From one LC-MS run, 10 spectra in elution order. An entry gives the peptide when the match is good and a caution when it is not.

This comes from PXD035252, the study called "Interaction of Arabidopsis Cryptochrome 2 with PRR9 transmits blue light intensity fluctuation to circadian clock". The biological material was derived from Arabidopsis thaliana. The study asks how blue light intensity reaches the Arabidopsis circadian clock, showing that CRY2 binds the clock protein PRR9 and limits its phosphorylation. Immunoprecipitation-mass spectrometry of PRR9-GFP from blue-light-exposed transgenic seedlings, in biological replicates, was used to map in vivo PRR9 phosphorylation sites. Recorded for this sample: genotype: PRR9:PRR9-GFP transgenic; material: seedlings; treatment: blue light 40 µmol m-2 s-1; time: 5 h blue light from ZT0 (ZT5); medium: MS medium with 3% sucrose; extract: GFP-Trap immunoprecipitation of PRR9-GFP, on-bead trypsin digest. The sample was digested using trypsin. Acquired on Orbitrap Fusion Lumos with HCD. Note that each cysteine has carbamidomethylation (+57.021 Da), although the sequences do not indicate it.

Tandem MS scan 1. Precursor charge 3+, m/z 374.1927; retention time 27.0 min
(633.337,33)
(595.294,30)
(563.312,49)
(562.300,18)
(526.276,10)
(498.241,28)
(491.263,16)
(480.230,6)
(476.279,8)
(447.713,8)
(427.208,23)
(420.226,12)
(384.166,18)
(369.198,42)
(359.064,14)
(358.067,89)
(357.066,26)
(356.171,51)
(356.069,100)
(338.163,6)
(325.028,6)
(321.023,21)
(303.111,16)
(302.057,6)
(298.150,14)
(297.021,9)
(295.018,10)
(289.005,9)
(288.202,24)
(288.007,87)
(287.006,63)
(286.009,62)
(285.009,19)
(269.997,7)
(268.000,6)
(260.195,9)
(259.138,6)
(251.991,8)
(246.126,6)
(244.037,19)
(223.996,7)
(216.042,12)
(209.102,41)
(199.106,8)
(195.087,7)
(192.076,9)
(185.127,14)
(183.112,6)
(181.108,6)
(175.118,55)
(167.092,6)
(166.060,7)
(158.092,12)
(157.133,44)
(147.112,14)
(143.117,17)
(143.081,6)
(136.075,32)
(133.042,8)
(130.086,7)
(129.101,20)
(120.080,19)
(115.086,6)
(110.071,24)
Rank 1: AHFAVPEGHR, probability 0.99
Monoisotopic mass: 1119.5574 Da
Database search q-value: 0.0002
Observed mass: 1119.556 Da
Order not fixed by the main ion series: A1-H2, G8-H9
What each peak is: 175.118 y1, 369.198 y3, 498.241 y4, 595.294 y5, 298.150 y5++, 209.102 b2, 356.171 b3, 427.208 b4, 526.276 b5, 158.092 y1-NH3, 480.230 y4-H2O, 338.163 b3-H2O, 181.108 a2, 110.071 immonium H, 120.080 immonium F

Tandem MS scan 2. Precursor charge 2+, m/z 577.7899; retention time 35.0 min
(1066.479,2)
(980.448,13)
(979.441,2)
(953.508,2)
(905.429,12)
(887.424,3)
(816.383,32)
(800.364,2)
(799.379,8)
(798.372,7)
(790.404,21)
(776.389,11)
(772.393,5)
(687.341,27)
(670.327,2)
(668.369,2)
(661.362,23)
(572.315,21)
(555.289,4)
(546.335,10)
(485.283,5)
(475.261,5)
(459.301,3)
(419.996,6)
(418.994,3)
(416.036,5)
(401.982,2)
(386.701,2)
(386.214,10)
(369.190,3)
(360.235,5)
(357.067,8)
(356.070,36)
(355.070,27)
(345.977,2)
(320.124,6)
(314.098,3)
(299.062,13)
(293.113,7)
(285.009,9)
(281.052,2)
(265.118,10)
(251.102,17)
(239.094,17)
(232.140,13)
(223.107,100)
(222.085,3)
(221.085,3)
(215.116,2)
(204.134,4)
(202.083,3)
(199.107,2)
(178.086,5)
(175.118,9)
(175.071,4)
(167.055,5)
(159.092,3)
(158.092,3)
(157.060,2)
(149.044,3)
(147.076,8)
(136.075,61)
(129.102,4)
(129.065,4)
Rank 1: SNGDIIHVDGK, probability 0.50
Observed mass: 1153.565 Da
What each peak is: 204.134 y2, 555.289 y5, 668.369 y6, 953.508 y9, 202.083 b2, 369.190 b7++, 129.102 y1-H2O

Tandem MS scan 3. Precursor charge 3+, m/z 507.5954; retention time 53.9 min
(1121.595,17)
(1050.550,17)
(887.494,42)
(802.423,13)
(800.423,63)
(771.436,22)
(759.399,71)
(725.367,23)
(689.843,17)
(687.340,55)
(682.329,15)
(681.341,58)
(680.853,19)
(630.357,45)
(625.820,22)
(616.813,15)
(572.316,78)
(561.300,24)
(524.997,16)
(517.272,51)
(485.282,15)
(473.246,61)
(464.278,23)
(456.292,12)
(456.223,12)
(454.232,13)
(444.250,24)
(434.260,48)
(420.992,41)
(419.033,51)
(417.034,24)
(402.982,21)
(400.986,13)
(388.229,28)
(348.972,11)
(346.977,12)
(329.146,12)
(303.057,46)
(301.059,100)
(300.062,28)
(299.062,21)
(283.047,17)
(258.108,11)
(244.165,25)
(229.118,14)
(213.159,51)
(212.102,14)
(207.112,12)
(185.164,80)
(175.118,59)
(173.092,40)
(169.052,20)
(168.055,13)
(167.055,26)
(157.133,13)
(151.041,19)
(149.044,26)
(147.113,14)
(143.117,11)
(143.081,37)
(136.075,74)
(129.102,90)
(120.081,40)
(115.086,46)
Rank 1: AAQEAYKELENVR, probability 0.99
Monoisotopic mass: 1519.7631 Da
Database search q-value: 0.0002
Observed mass: 1519.764 Da
Order not fixed by the main ion series: N11-V12
What each peak is: 175.118 y1, 388.229 y3, 517.272 y4, 630.357 y5, 759.399 y6, 887.494 y7, 444.250 y7++, 1050.550 y8, 1121.595 y9, 561.300 y9++, 625.820 y10++, 689.843 y11++, 725.367 y12++, 143.081 b2, 616.813 y10-H2O++, 681.341 y11-NH3++, 115.086 a2, 329.146 AQE internal, 136.075 immonium Y
Probably mixed in: VLIDVPNSR (2+, m/z 506.79): 213.159 b2, 473.246 y4, 572.316 y5, 687.340 y6, 800.423 y7

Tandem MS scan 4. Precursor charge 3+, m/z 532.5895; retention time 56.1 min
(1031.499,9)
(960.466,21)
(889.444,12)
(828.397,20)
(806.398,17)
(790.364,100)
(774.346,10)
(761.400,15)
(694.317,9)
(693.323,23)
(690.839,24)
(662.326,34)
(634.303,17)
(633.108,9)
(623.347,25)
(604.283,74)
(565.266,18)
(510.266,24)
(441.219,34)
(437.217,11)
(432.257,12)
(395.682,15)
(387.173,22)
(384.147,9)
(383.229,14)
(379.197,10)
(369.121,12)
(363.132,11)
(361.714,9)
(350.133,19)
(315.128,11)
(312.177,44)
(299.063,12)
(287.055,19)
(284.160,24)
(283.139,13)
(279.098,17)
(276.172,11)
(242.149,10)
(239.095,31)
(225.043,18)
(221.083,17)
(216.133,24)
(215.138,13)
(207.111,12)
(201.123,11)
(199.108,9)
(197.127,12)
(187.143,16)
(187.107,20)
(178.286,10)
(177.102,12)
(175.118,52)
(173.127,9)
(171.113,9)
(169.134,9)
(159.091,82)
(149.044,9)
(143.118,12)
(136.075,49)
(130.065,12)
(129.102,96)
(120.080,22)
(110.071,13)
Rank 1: SKYDAAGIWYEHR, probability 0.99
Monoisotopic mass: 1594.7528 Da
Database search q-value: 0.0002
From protein: Cytosolic isocitrate dehydrogenase [NADP] (CICDH, Q9SRZ6)
Observed mass: 1594.747 Da
Order not fixed by the main ion series: S1-K2, D4-A5
What each peak is: 175.118 y1, 312.177 y2, 441.219 y3, 604.283 y4, 790.364 y5, 395.682 y5++, 960.466 y7, 1031.499 y8, 216.133 b2, 379.197 b3, 565.266 b5, 283.139 b5++, 693.323 b7, 806.398 b8, 387.173 y5-NH3++, 199.108 b2-NH3, 143.118 GI-CO internal, 171.113 GI internal, 242.149 AGI internal, 279.098 YD internal, 315.128 DAAG internal, 350.133 YDA internal, 110.071 immonium H, 136.075 immonium Y, 159.091 immonium W

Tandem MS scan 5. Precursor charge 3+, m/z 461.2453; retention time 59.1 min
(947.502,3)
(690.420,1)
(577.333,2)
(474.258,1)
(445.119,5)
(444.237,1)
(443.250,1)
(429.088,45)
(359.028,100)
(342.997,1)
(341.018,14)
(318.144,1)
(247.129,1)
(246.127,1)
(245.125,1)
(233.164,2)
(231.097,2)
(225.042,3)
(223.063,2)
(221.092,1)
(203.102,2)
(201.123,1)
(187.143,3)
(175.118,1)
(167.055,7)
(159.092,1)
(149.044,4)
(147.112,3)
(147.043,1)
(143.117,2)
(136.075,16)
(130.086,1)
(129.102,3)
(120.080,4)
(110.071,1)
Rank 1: YGTIDELKDTVK, probability 0.90
Monoisotopic mass: 1380.7137 Da
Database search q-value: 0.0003
Observed mass: 1380.714 Da
Order not fixed by the main ion series: Y1-G2, T3-I4, D5-V11
What each peak is: 147.112 y1, 947.502 y8, 474.258 y8++, 221.092 b2, 129.102 y1-H2O, 130.086 y1-NH3, 444.237 y4-H2O, 136.075 immonium Y

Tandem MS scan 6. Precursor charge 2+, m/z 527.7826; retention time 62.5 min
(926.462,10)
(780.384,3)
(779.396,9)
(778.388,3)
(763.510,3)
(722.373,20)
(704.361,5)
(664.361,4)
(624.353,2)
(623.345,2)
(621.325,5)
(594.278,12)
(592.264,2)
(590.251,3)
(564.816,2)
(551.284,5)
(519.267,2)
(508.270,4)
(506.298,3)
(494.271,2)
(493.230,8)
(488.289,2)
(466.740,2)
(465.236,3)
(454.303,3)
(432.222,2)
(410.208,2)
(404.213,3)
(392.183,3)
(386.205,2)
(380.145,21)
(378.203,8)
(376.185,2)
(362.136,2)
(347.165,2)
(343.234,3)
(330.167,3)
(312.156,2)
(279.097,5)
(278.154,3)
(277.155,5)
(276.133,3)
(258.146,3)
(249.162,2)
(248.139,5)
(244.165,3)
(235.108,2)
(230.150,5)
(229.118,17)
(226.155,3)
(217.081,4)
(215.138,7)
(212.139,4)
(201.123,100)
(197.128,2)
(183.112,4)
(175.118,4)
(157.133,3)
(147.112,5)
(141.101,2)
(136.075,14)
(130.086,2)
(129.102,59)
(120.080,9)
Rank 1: KFDIFQEK, probability 0.90
Monoisotopic mass: 1053.5495 Da
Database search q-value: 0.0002
Observed mass: 1053.551 Da
Order not fixed by the main ion series: F2-D3
What each peak is: 147.112 y1, 404.213 y3, 551.284 y4, 664.361 y5, 926.462 y7, 779.396 b6, 129.102 y1-H2O, 130.086 y1-NH3, 258.146 y2-H2O, 386.205 y3-H2O, 519.267 precursor-NH3++, 120.080 immonium F

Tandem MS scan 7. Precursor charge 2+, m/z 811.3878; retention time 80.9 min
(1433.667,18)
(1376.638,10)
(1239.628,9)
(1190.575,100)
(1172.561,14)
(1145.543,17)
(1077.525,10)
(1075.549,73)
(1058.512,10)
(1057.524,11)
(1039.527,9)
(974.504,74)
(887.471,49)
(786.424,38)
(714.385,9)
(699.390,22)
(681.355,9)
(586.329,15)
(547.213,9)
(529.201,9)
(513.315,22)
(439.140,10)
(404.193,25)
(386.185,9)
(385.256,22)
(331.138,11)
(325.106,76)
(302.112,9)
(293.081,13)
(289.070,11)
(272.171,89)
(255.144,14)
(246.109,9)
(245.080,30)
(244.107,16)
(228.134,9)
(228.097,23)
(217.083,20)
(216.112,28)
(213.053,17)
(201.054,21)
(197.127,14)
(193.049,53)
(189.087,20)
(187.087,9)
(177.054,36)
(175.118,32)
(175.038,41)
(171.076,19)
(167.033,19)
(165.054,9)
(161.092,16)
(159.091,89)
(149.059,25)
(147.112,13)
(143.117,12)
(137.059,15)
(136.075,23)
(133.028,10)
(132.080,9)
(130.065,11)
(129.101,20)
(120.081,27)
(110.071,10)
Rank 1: TSGWDTSTSWQIPR, probability 0.99
Monoisotopic mass: 1620.7532 Da
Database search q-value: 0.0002
Observed mass: 1620.761 Da
Order not fixed by the main ion series: T1-S2
What each peak is: 175.118 y1, 272.171 y2, 385.256 y3, 513.315 y4, 699.390 y5, 786.424 y6, 887.471 y7, 974.504 y8, 1075.549 y9, 1190.575 y10, 1433.667 y12, 189.087 b2, 246.109 b3, 547.213 b5, 255.144 y2-NH3, 1058.512 y9-NH3, 1172.561 y10-H2O, 171.076 b2-H2O, 228.097 b3-H2O, 529.201 b5-H2O, 161.092 a2, 216.112 GW-CO internal, 217.083 DT internal, 244.107 GW internal, 302.112 WD internal, 331.138 SGW internal, 159.091 immonium W

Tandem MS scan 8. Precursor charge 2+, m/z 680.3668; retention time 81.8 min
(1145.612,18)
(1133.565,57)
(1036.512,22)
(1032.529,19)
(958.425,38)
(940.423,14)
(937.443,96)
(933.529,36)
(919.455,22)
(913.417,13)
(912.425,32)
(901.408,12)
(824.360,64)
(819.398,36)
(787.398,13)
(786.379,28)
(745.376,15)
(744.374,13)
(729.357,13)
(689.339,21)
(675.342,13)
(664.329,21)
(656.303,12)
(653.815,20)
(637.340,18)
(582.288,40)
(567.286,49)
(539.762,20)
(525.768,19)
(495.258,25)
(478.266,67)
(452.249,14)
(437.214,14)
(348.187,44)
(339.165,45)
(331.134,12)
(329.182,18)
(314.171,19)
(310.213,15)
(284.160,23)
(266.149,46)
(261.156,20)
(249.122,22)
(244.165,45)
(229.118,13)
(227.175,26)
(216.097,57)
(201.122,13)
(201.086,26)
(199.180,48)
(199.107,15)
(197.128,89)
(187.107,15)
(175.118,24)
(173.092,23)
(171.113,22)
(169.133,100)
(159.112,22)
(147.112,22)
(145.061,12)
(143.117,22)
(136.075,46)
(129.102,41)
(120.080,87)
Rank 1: LLPVICGEPSFK, probability 0.90
Monoisotopic mass: 1358.7268 Da
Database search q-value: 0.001
Observed mass: 1358.719 Da
Order not fixed by the main ion series: G7-E8, P9-F11
What each peak is: 147.112 y1, 478.266 y4, 664.329 y6, 824.360 y7, 937.443 y8, 1036.512 y9, 1133.565 y10, 567.286 y10++, 227.175 b2, 129.102 y1-H2O, 199.180 a2, 310.213 LPV internal, 656.303 PVICGE internal, 120.080 immonium F

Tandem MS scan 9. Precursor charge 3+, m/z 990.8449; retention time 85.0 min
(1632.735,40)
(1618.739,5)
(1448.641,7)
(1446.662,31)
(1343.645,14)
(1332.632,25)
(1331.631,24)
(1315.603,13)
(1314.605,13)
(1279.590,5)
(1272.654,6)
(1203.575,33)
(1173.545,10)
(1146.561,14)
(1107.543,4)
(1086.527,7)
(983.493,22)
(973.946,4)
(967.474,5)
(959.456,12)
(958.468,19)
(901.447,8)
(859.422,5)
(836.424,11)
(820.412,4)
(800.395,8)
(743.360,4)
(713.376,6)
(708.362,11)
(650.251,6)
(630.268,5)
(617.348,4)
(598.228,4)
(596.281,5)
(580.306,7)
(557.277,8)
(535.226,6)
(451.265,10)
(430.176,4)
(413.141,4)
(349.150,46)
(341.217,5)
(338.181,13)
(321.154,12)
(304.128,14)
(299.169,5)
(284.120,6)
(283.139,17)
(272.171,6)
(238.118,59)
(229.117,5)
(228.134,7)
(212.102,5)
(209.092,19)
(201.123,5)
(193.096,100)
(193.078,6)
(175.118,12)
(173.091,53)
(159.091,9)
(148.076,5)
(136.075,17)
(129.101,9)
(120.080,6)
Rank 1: IDQSGEISKDGLTALVGLSQGTSGVGNNPR, probability 0.90
Monoisotopic mass: 2969.5054 Da
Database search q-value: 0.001
Observed mass: 2969.513 Da
Order not fixed by the main ion series: I1-D2, Q3-E6, S8-K9, D10-A14, L15-V16, G17-L18, Q20-G21, G24-V25, G26-N28
What each peak is: 175.118 y1, 272.171 y2, 557.277 y5, 713.376 y7, 800.395 y8, 901.447 y9, 1086.527 y11, 1173.545 y12, 1343.645 y14, 229.117 b2, 630.268 b6, 743.360 b7, 958.468 b9, 708.362 b14++, 201.123 a2

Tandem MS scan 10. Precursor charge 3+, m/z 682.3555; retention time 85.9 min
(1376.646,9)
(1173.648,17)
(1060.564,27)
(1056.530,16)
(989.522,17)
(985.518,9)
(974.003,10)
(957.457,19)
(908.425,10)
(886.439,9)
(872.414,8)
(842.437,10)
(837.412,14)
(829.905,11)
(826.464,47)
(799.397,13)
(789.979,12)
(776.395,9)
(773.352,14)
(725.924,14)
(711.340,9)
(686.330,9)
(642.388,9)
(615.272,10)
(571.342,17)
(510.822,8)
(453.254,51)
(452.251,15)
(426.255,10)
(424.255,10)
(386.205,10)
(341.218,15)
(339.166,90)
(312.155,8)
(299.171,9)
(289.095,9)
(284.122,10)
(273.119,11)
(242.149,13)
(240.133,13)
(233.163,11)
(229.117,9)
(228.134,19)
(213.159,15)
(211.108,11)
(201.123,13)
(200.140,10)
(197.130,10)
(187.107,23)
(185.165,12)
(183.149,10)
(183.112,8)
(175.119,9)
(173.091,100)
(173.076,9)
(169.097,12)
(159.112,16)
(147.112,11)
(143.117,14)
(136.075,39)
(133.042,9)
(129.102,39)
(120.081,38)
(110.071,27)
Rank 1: VSACGIFHIAYPSAPDVLK, probability 0.90
Monoisotopic mass: 2044.0452 Da
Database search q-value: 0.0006
Observed mass: 2044.045 Da
Order not fixed by the main ion series: V1-S2, A3-H8, P12-S13, P15-L18
What each peak is: 147.112 y1, 571.342 y5, 642.388 y6, 826.464 y8, 989.522 y9, 1060.564 y10, 1173.648 y11, 187.107 b2, 872.414 b8, 1056.530 b10, 129.102 y1-H2O, 169.097 b2-H2O, 240.133 b3-H2O, 159.112 a2, 284.122 APD internal, 289.095 ACG internal, 312.155 PDV internal, 110.071 immonium H, 120.081 immonium F, 133.042 immonium C(cam), 136.075 immonium Y